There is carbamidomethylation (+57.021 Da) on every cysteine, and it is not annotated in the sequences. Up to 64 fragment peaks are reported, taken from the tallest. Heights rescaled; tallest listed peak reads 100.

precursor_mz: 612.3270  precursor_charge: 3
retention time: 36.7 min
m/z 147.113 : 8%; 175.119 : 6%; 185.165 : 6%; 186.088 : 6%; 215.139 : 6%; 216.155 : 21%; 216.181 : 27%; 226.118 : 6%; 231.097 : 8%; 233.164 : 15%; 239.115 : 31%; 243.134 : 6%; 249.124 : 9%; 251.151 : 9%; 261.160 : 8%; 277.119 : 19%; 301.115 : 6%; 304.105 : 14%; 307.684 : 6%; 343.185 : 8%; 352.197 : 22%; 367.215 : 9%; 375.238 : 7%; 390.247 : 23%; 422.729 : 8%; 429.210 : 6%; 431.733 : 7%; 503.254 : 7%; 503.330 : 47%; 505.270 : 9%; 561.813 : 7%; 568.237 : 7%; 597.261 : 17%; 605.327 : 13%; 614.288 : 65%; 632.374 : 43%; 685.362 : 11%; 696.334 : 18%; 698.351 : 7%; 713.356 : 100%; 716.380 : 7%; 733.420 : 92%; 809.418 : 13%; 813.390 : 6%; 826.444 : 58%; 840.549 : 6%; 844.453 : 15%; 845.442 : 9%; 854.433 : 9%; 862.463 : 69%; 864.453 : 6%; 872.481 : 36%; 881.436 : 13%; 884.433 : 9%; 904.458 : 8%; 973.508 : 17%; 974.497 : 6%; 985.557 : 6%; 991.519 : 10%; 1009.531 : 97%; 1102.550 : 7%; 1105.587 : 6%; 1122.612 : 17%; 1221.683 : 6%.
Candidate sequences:
  KNGEGQVLFETEISRK (prob. 0.99)
Mods: none
Molecular formula: C79H131N23O27
Monoisotopic mass: 1833.9585 Da
Intensity explained: 75%
Protein: Heat shock 70 kDa protein 13 (HSPA13, Q2TBX4)
Location: 353-368
Protein's organism: Bos taurus
Annotated peaks:
m/z 147.113 : 8% = y1; 175.119 : 6% = unknown; 185.165 : 6% = unknown; 186.088 : 6% = internal GQ; 215.139 : 6% = internal EI-CO; 216.155 : 21% = unknown; 216.181 : 27% = unknown; 226.118 : 6% = b2-NH3; 231.097 : 8% = internal ET; 233.164 : 15% = internal LF-CO; 239.115 : 31% = unknown; 243.134 : 6% = internal EI; 249.124 : 9% = internal FE-CO; 251.151 : 9% = unknown; 261.160 : 8% = internal LF; 277.119 : 19% = internal FE; 301.115 : 6% = internal NGE; 304.105 : 14% = unknown; 307.684 : 6% = y5-H2O(2+); 343.185 : 8% = unknown; 352.197 : 22% = unknown; 367.215 : 9% = y6(2+); 375.238 : 7% = unknown; 390.247 : 23% = y3; 422.729 : 8% = y7-H2O(2+); 429.210 : 6% = b4; 431.733 : 7% = y7(2+); 503.254 : 7% = unknown; 503.330 : 47% = y4; 505.270 : 9% = y8(2+); 561.813 : 7% = y9(2+); 568.237 : 7% = unknown; 597.261 : 17% = b6-NH3; 605.327 : 13% = unknown; 614.288 : 65% = b6; 632.374 : 43% = y5; 685.362 : 11% = a7; 696.334 : 18% = b7-NH3; 698.351 : 7% = unknown; 713.356 : 100% = b7; 716.380 : 7% = unknown; 733.420 : 92% = y6; 809.418 : 13% = b8-NH3; 813.390 : 6% = unknown; 826.444 : 58% = b8; 840.549 : 6% = unknown; 844.453 : 15% = y7-H2O; 845.442 : 9% = y7-NH3; 854.433 : 9% = unknown; 862.463 : 69% = y7; 864.453 : 6% = unknown; 872.481 : 36% = unknown; 881.436 : 13% = unknown; 884.433 : 9% = unknown; 904.458 : 8% = unknown; 973.508 : 17% = b9; 974.497 : 6% = unknown; 985.557 : 6% = unknown; 991.519 : 10% = y8-H2O; 1009.531 : 97% = y8; 1102.550 : 7% = b10; 1105.587 : 6% = y9-NH3; 1122.612 : 17% = y9; 1221.683 : 6% = y10.

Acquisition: Sample: Bos taurus. Proteolysis: trypsin. The instrument was Q Exactive HF, and the fragmentation method was HCD.